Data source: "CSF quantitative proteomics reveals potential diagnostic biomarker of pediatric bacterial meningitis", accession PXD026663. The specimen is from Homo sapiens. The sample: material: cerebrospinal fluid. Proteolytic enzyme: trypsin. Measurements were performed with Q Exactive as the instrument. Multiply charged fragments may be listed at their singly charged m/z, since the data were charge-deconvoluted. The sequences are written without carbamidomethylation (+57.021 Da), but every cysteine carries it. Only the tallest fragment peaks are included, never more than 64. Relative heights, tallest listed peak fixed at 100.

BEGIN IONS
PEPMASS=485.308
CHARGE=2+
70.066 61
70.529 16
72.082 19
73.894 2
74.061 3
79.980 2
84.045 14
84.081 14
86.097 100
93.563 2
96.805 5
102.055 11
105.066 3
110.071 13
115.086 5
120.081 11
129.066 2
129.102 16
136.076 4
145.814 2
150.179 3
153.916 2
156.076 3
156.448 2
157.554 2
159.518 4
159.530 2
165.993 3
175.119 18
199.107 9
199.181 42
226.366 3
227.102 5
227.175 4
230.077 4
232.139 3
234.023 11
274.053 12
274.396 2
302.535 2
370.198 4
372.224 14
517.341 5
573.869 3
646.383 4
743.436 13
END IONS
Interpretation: LLPETLKR (high, 95%)
Modifications: none
Molecular formula: C44H80N12O12
Intensity explained: 65%
Precursor neutral mass: 968.601 Da
Fragment annotation: 175.119 (y(1) +R), 517.341 (y(4) +TLK), 646.383 (y(5) +E), 743.436 (y(6) +P), 372.224 (y(6)++), 227.175 (b(2) +LL), 199.181 (a(2)), 199.107 (int. PE-CO), 227.102 (int. PE), 70.066 (imm(P)), 74.061 (imm(T)), 84.045 (imm(E-H2O)), 84.081 (imm(K-NH3)), 86.097 (imm(L/I)), 102.055 (imm(E))